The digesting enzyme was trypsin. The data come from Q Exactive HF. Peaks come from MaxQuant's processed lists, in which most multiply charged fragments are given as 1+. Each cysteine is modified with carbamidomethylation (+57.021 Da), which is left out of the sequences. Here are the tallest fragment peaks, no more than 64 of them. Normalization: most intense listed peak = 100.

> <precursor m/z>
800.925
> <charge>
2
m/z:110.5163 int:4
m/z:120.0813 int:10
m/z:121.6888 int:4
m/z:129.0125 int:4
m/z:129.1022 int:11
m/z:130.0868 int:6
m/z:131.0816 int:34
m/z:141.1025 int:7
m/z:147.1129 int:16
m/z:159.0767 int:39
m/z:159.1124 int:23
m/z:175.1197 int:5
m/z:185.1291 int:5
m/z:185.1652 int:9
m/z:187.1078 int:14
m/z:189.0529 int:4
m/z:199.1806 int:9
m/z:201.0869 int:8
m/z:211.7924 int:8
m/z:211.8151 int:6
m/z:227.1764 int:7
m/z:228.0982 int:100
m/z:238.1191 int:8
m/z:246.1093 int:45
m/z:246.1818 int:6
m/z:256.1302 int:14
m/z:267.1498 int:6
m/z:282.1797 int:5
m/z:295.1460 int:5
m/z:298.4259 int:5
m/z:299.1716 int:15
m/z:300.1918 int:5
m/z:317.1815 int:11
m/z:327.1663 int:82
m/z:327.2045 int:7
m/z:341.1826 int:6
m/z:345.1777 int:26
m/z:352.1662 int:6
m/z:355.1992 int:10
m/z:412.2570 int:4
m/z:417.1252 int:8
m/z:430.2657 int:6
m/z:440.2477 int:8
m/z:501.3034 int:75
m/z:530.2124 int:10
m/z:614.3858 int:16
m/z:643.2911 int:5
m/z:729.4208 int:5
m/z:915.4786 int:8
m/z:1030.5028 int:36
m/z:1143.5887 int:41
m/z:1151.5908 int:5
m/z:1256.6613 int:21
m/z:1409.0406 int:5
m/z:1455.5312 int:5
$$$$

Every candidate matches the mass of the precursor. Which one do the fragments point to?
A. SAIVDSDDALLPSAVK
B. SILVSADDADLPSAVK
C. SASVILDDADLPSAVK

Answer: C (SASVILDDADLPSAVK).

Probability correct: 99%
Ions assigned: 129.1022 is y1-H2O, 130.0868 is y1-NH3, 131.0816 is a2, 147.1129 is y1, 159.0767 is b2, 159.1124 is int SV-CO, 187.1078 is int SV, 199.1806 is int IL-CO, 227.1764 is int IL, 228.0982 is b3-H2O, 238.1191 is int PSA-H2O, 246.1093 is b3, 246.1818 is y2, 256.1302 is int PSA, 300.1918 is y3-NH3, 317.1815 is a4, 327.1663 is b4-H2O, 345.1777 is b4, 355.1992 is int PSAV, 417.1252 is int DDAD, 440.2477 is b5-H2O, 501.3034 is y5, 614.3858 is y6, 729.4208 is y7, 915.4786 is y9, 1030.5028 is y10, 1143.5887 is y11, 1256.6613 is y12